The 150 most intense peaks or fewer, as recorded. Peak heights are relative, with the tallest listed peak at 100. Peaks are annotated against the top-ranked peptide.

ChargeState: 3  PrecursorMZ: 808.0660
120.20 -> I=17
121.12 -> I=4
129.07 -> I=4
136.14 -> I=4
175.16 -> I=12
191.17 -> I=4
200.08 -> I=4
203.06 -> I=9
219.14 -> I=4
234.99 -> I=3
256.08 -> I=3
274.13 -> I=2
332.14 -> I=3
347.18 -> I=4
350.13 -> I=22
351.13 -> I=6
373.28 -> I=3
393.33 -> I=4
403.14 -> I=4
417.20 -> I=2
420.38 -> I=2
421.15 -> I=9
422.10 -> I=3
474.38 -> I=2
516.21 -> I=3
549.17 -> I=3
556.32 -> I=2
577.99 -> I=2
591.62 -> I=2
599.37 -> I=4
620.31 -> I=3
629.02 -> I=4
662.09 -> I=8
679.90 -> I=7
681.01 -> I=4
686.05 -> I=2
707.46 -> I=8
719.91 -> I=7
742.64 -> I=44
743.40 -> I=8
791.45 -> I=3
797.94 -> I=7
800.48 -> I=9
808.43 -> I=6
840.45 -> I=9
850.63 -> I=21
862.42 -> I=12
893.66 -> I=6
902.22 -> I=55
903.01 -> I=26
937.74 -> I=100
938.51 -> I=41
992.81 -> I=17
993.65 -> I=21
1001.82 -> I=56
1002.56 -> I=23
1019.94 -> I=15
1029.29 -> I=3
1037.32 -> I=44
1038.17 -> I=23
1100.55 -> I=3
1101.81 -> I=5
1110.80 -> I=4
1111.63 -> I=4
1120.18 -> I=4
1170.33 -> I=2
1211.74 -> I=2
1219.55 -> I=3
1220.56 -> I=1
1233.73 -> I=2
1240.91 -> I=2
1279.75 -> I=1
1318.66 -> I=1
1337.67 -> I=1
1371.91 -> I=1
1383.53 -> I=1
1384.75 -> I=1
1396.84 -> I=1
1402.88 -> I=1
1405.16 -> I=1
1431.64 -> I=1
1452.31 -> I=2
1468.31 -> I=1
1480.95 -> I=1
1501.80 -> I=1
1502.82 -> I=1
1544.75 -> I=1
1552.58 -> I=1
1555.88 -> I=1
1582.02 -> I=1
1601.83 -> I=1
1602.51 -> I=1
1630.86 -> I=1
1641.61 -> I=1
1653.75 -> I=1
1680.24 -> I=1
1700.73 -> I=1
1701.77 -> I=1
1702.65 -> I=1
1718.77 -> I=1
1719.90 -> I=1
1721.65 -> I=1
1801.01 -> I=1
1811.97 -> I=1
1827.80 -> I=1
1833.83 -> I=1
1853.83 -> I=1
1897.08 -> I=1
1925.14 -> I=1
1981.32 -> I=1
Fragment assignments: y_1 +R 175.16 | y_2 +V 274.13 | y_3 +V 373.28 | y_5 +PE 599.37 | y_8 +GPS 840.45 | y_10 +FI 1100.55 | y_11^2+ +R 629.02 | y_14^2+ +AGV 742.64 | y_16^2+ +TD 850.63 | y_17^2+ +C 902.22 | y_18^2+ +A 937.74 | y_19^2+ +Q 1001.82 | y_20^2+ +A 1037.32 | y_21^2+ +F 1110.80 | b_2 +SD 203.06 | b_3 +F 350.13 | b_4 +A 421.15 | b_5 +Q 549.17 | y_2-H2O 256.08 | b_3-H2O 332.14 | b_4-H2O 403.14 | y_19-H2O^2+ or y_19-NH3^2+ 992.81 | imm(F) 120.20 | b_3 isotope 351.13 | b_4 isotope 422.10
Putative peptide: SDFAQACTDAGVRFIGPSPEVVR
Estimated confidence: 99%
Mods: none
Molecular formula: C105H164N30O34S
Calculated mass: 2421.1747 Da
Error: +0.6 ppm
From protein: Pyruvate carboxylase (LOC108715122, A0A1L8GCZ4)
Location: 125-147
Taxon: Xenopus laevis

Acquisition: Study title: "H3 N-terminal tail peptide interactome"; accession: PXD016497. Derived from Xenopus laevis. Conditions of this sample: material: egg extract; extract: biotinylated H3.3 N-terminal tail peptide pull-down, streptavidin beads. The proteins had been digested by trypsin. Spectra were recorded on Orbitrap Fusion using HCD fragmentation. Fragment tolerance: 0.5 m/z.